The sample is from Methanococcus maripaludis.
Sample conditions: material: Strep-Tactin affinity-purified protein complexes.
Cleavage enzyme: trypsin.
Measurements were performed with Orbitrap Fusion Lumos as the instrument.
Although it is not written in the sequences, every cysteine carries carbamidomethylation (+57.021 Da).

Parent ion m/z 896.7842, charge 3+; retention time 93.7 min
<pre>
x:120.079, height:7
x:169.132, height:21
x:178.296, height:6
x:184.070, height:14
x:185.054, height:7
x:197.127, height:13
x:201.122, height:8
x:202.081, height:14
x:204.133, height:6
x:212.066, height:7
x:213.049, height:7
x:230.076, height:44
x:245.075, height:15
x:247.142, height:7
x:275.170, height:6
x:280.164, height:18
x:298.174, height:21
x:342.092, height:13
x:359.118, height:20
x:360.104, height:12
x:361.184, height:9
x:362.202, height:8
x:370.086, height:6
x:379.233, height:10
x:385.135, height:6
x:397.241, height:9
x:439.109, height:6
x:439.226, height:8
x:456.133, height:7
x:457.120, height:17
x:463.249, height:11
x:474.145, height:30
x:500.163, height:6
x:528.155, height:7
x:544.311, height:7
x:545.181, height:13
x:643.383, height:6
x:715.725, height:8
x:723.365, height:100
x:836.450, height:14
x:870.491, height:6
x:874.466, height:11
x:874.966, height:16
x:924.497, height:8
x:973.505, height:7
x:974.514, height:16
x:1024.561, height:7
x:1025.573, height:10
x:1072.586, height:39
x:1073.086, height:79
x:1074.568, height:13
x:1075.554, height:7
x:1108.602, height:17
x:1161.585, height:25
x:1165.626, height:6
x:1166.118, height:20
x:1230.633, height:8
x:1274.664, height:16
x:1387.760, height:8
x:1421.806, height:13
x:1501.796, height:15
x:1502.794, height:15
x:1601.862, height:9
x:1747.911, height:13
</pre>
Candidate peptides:
  NDEDAPVTVFVNLISTHIPYTSAGK: 99%
Chemical formula: C120H186N30O40
Theoretical neutral mass: 2687.3443 Da
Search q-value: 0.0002
Observed mass: 2687.331 Da
Stretches of unproven order: N1-D2, P6-V9, F10-V11, S15-T16, P19-Y20, G24-K25
Annotated peaks: imm. F = 120.08, internal PV-CO = 169.13, internal PV = 197.13, internal VT = 201.12, a2 = 202.08, y2 = 204.13, b2-H2O = 212.07, b2-NH3 = 213.05, b2 = 230.08, internal DE = 245.08, internal VF = 247.14, y3 = 275.17, internal PVT-H2O = 280.16, internal PVT = 298.17, b3-NH3 = 342.09, b3 = 359.12, internal DED = 360.10, internal FVN = 361.18, y4 = 362.20, internal PVTV = 397.24, internal ISTH = 439.23, b4-H2O = 456.13, b4-NH3 = 457.12, y5 = 463.25, b4 = 474.15, b5-NH3 = 528.16, internal PVTVF = 544.31, b5 = 545.18, internal PVTVFV = 643.38, y7 = 723.37, y8 = 836.45, y16 2+ = 874.47, y16 2+ iso1 = 874.97, y9 = 973.51, y20 2+ = 1072.59, y20 2+ iso1 = 1073.09, y11 = 1161.59, y22 2+ = 1165.63, y12 = 1274.66, y13 = 1387.76, y14 = 1501.80, y14 iso1 = 1502.79